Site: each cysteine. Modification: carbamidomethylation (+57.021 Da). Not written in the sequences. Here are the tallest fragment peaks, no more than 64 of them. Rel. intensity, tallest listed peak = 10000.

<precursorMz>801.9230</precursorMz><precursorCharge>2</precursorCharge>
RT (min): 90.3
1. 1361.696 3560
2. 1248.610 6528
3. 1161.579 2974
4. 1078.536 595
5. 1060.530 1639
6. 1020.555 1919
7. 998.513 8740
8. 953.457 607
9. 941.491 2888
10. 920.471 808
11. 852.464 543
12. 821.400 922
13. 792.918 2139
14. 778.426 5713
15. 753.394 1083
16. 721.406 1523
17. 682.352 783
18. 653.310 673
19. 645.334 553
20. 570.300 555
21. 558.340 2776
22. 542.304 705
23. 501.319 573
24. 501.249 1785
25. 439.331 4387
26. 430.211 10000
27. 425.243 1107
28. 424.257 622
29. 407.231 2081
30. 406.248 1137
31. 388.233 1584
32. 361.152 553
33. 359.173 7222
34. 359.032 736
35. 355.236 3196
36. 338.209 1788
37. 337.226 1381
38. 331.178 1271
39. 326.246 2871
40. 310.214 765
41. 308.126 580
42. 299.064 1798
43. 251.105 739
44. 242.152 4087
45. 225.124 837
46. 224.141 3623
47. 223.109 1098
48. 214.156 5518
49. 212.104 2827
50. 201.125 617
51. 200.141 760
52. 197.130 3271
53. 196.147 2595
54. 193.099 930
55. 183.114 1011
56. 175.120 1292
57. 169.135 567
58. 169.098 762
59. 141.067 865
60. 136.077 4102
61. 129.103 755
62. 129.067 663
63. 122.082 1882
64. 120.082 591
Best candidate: QLISYGYGYGLGGVR
ID confidence: almost certain
Mods: none
Chemical formula: C74H111N19O21
Protein match: Uncharacterized protein (8025896, B7P7W2)
Protein's organism: Ixodes scapularis
Fragment matches: [(136.077, "immonium Y"), (175.120, "y1"), (183.114, "int IS-H2O"), (201.125, "int IS"), (214.156, "a2"), (223.109, "int SY-CO"), (224.141, "b2-H2O"), (225.124, "b2-NH3"), (242.152, "b2"), (251.105, "int SY"), (308.126, "int SYG"), (337.226, "b3-H2O"), (338.209, "b3-NH3"), (355.236, "b3"), (388.233, "y4"), (424.257, "b4-H2O"), (425.243, "b4-NH3"), (501.319, "y5"), (558.340, "y6"), (645.334, "b6-NH3"), (721.406, "y7"), (778.426, "y8"), (792.918, "prec-H2O(2+)"), (941.491, "y9"), (998.513, "y10"), (1161.579, "y11"), (1248.610, "y12"), (1361.696, "y13")]

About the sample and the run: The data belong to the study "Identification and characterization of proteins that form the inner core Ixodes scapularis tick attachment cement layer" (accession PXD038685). Organisms in this study: Ixodes scapularis and Oryctolagus cuniculus. The study identifies proteins forming the inner core layer of Ixodes scapularis attachment cement, aiming to find targets whose disruption would prevent tick feeding. Cement was isolated by laser-capture microdissection from cryosections of rabbit skin biopsies at sites where adult female ticks had been attached for 6 h or 24 h, and proteins were identified by LC-MS/MS, with unfed tick mouthparts used for comparison. The sample: extract: urea protein extract, trypsin digest. Enzymatic digestion was performed using trypsin. The measurements were made on Q Exactive HF.